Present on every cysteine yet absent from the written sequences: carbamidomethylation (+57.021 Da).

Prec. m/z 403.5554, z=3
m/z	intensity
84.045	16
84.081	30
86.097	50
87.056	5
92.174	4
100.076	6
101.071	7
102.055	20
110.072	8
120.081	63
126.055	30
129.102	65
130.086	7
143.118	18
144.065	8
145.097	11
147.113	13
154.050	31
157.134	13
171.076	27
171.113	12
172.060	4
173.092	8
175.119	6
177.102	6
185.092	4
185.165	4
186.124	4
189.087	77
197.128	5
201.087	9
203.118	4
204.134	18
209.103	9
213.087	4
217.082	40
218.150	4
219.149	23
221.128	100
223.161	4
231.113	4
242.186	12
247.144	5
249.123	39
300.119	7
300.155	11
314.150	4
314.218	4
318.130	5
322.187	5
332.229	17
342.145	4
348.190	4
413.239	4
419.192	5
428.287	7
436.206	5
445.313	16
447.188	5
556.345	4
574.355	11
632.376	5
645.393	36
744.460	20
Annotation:
84.045,imm(E-H2O)
84.081,imm(K-NH3)
86.097,imm(L/I)
102.055,imm(E)
120.081,imm(F)
129.102,y1-H2O
130.086,y1-NH3
147.113,y1
186.124,y2-H2O
189.087,a2
204.134,y2
217.082,b2
223.161,y4 2+
300.119,b3-H2O
300.155,int. VAE
314.218,y3-H2O
318.130,b3
332.229,y3
348.190,int. TFV
413.239,int. VAEL
428.287,y4-NH3
445.313,y4
447.188,b4-H2O
556.345,y5-H2O
574.355,y5
645.393,y6
744.460,y7
Suggested sequence: SETFVAELKGK 0.99
Modifications: none
Formula: C54H89N13O18
Error: -0.4 ppm
Matched intensity: 55%
Backbone bonds with an ion: 9 of 10
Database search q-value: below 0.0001
Protein match: Malate dehydrogenase (mdh, B6EL39)
Position in protein: 154-164
Taxon: Aliivibrio salmonicida
Order taken from the database: S1-E2

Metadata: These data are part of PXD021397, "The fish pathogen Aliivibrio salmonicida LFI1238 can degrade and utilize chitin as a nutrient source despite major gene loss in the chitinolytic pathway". Material from Aliivibrio salmonicida LFI1238 was analysed. Sample conditions: strain: LFI1238; medium: minimal medium with 1% beta-chitin as sole carbon source; time: mid-exponential phase. Protease: trypsin. Which instrument and fragmentation? Q Exactive and HCD.